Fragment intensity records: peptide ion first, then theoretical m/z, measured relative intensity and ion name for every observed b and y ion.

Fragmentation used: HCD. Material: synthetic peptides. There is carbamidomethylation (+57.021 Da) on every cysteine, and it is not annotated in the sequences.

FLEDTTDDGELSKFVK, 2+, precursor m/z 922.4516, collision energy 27
#1 mass:792.375 | rel:100 | label:y14++
#2 mass:261.160 | rel:79 | label:b2
#3 mass:147.113 | rel:55 | label:y1
#4 mass:1238.626 | rel:55 | label:y11
#5 mass:907.525 | rel:54 | label:y8
#6 mass:1137.579 | rel:47 | label:y10
#7 mass:1583.744 | rel:42 | label:y14
#8 mass:849.399 | rel:32 | label:b15++
#9 mass:505.229 | rel:32 | label:b4
#10 mass:1022.552 | rel:28 | label:y9
#11 mass:1339.674 | rel:28 | label:y12
#12 mass:848.917 | rel:28 | label:y15++
#13 mass:1454.701 | rel:25 | label:y13
#14 mass:721.461 | rel:23 | label:y6
#15 mass:670.341 | rel:21 | label:y12++
#16 mass:393.250 | rel:21 | label:y3
#17 mass:1697.791 | rel:17 | label:b15
#18 mass:727.854 | rel:16 | label:y13++
#19 mass:608.377 | rel:16 | label:y5
#20 mass:246.181 | rel:14 | label:y2
#21 mass:390.202 | rel:14 | label:b3

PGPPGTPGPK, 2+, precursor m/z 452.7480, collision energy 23
#1 mass:375.711 | rel:100 | label:y8++
#2 mass:653.362 | rel:15 | label:y7
#3 mass:807.436 | rel:12 | label:y9
#4 mass:155.081 | rel:11 | label:b2
#5 mass:750.414 | rel:6 | label:y8
#6 mass:404.222 | rel:6 | label:y9++
#7 mass:252.134 | rel:3 | label:b3
#8 mass:398.240 | rel:2 | label:y4
#9 mass:556.309 | rel:2 | label:y6
#10 mass:507.256 | rel:1 | label:b6
#11 mass:349.187 | rel:1 | label:b4
#12 mass:327.184 | rel:1 | label:y7++
#13 mass:147.113 | rel:1 | label:y1
#14 mass:244.166 | rel:1 | label:y2
#15 mass:301.187 | rel:1 | label:y3

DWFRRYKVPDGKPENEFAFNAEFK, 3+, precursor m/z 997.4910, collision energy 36
#1 mass:682.349 | rel:100 | label:b10++
#2 mass:294.181 | rel:82 | label:y2
#3 mass:147.113 | rel:42 | label:y1
#4 mass:774.907 | rel:36 | label:b12++
#5 mass:624.835 | rel:25 | label:b9++
#6 mass:576.309 | rel:14 | label:b8++
#7 mass:494.261 | rel:13 | label:y4
#8 mass:526.775 | rel:13 | label:b7++
#9 mass:1349.146 | rel:13 | label:b22++
#10 mass:755.372 | rel:11 | label:y6
#11 mass:887.955 | rel:11 | label:b14++
#12 mass:423.224 | rel:11 | label:y3
#13 mass:608.304 | rel:11 | label:y5
#14 mass:1009.498 | rel:9 | label:b16++
#15 mass:1118.550 | rel:9 | label:b18++
#16 mass:1363.691 | rel:7 | label:b10
#17 mass:826.409 | rel:7 | label:y7
#18 mass:1249.106 | rel:7 | label:b20++
#19 mass:1271.646 | rel:7 | label:y21++
#20 mass:1083.032 | rel:6 | label:b17++
#21 mass:944.976 | rel:6 | label:b15++
#22 mass:973.478 | rel:5 | label:y8
#23 mass:1192.085 | rel:5 | label:b19++
#24 mass:1442.659 | rel:5 | label:y12
#25 mass:710.860 | rel:4 | label:b11++
#26 mass:1284.625 | rel:4 | label:b21++
#27 mass:605.283 | rel:4 | label:b4
#28 mass:1216.563 | rel:4 | label:y10
#29 mass:920.431 | rel:3 | label:y16++
#30 mass:823.434 | rel:3 | label:b13++
#31 mass:1052.542 | rel:3 | label:b7
#32 mass:721.833 | rel:3 | label:y12++
#33 mass:924.448 | rel:3 | label:b6
#34 mass:381.196 | rel:2 | label:b5++
#35 mass:302.114 | rel:2 | label:b2
#36 mass:761.384 | rel:2 | label:b5

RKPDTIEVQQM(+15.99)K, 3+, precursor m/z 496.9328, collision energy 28
#1 mass:778.376 | rel:100 | label:y6
#2 mass:649.334 | rel:62 | label:y5
#3 mass:420.732 | rel:35 | label:b7++
#4 mass:598.325 | rel:34 | label:b10++
#5 mass:598.331 | rel:34 | label:b5
#6 mass:550.265 | rel:33 | label:y4
#7 mass:840.457 | rel:24 | label:b7
#8 mass:356.211 | rel:24 | label:b6++
#9 mass:470.267 | rel:24 | label:b8++
#10 mass:711.415 | rel:16 | label:b6
#11 mass:299.669 | rel:15 | label:b5++
#12 mass:422.207 | rel:14 | label:y3
#13 mass:249.145 | rel:14 | label:b4++
#14 mass:294.148 | rel:13 | label:y2
#15 mass:891.460 | rel:10 | label:y7
#16 mass:534.296 | rel:10 | label:b9++
#17 mass:147.113 | rel:8 | label:y1
#18 mass:325.171 | rel:7 | label:y5++
#19 mass:939.526 | rel:7 | label:b8
#20 mass:992.508 | rel:5 | label:y8
#21 mass:275.636 | rel:5 | label:y4++
#22 mass:446.234 | rel:4 | label:y7++
#23 mass:285.203 | rel:4 | label:b2
#24 mass:1067.584 | rel:3 | label:b9
#25 mass:671.843 | rel:2 | label:b11++
#26 mass:389.692 | rel:2 | label:y6++

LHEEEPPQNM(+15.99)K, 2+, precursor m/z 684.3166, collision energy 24
#1 mass:730.355 | rel:100 | label:y6
#2 mass:251.150 | rel:88 | label:b2
#3 mass:638.278 | rel:84 | label:b5
#4 mass:1117.483 | rel:71 | label:y9
#5 mass:627.775 | rel:52 | label:y10++
#6 mass:380.193 | rel:29 | label:b3
#7 mass:859.398 | rel:21 | label:y7
#8 mass:509.235 | rel:20 | label:b4
#9 mass:988.440 | rel:19 | label:y8
#10 mass:147.113 | rel:17 | label:y1

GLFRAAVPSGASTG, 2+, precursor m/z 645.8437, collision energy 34
#1 mass:715.425 | rel:100 | label:b7
#2 mass:576.262 | rel:28 | label:y7
#3 mass:616.357 | rel:24 | label:b6
#4 mass:1027.568 | rel:20 | label:b11
#5 mass:177.087 | rel:19 | label:y2
#6 mass:956.531 | rel:19 | label:b10
#7 mass:264.119 | rel:9 | label:y3
#8 mass:1114.600 | rel:9 | label:b12
#9 mass:899.510 | rel:8 | label:b9
#10 mass:474.282 | rel:7 | label:b4
#11 mass:478.769 | rel:4 | label:b10++
#12 mass:545.319 | rel:4 | label:b5
#13 mass:514.288 | rel:3 | label:b11++
#14 mass:406.742 | rel:2 | label:b8++
#15 mass:675.331 | rel:2 | label:y8
#16 mass:392.178 | rel:2 | label:y5
#17 mass:358.216 | rel:2 | label:b7++
#18 mass:171.113 | rel:1 | label:b2
#19 mass:479.210 | rel:1 | label:y6
#20 mass:557.804 | rel:1 | label:b12++
#21 mass:812.478 | rel:1 | label:b8